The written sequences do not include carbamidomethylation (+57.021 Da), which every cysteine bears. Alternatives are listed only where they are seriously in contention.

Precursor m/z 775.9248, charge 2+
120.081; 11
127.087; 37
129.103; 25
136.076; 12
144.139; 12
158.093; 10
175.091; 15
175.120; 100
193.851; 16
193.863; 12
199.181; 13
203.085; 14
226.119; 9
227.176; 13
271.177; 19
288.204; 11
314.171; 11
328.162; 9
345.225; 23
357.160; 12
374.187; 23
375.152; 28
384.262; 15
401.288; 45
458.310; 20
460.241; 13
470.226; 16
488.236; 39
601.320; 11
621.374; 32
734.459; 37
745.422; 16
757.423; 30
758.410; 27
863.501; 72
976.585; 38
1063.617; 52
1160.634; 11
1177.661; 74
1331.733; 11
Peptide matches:
* MAK[Carbamyl]NSIELYLGLR, 0.90
PTMs: carbamylation on K3
Share of listed intensity explained: 59%
Cleavages seen: 11 of 12
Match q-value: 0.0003
Residues the ladder does not order: M1-A2
Peak labels: 136.076: imm. Y; 158.093: y1-NH3; 175.091: a2; 175.120: y1; 203.085: b2; 271.177: y2-NH3; 288.204: y2; 345.225: y3; 357.160: b3-NH3; 374.187: b3; 458.310: y4; 621.374: y5; 734.459: y6; 863.501: y7; 976.585: y8; 1063.617: y9; 1160.634: y10-NH3; 1177.661: y10; 1331.733: y11-NH3

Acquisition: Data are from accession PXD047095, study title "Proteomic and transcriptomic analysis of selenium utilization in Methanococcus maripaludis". Biological source: Methanococcus maripaludis. The sample: strain: JJ (DSM 2067); genome: CP026606; material: cells; medium: McSe medium. The digesting enzyme was trypsin. Instrument used: Q Exactive. Fragmentation used: HCD.